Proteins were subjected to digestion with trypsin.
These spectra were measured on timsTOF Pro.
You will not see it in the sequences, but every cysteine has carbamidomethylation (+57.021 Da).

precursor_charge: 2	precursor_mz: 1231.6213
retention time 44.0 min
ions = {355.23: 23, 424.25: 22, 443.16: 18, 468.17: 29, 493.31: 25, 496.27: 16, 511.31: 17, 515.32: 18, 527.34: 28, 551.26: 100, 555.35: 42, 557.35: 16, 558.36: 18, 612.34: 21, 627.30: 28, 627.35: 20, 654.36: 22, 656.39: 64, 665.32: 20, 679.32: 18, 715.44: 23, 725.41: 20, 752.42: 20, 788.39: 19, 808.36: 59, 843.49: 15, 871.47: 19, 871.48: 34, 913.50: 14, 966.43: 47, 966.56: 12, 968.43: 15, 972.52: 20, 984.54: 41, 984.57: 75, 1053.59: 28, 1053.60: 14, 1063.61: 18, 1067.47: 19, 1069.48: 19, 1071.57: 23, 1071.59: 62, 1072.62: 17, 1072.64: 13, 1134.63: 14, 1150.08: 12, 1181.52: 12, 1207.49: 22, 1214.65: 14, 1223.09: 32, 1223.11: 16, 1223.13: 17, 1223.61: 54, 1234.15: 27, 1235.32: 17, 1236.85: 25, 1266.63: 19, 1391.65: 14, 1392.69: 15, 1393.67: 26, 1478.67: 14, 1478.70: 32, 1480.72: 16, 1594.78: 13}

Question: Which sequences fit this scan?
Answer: IVTQLTSQISPLNTSAEQSDTTK [confident]

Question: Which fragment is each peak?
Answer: 424.25 is b4-H2O | 551.26 is y5 | 555.35 is b5 | 656.39 is b6 | 679.32 is y6 | 725.41 is b7-H2O | 808.36 is y7 | 843.49 is a8 | 871.48 is b8 | 966.43 is y9 | 966.56 is b9-H2O | 984.57 is b9 | 1053.59 is b10-H2O | 1067.47 is y10 | 1071.59 is b10 | 1181.52 is y11 | 1223.11 is prec-NH3^2 | 1391.65 is y13 | 1478.70 is y14

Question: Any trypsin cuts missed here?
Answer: None.

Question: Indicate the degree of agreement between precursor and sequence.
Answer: m/z (calc) = 1231.6347; error = -10.9 ppm.

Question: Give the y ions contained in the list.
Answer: y5, y6, y7, y9, y10, y11, y13 and y14.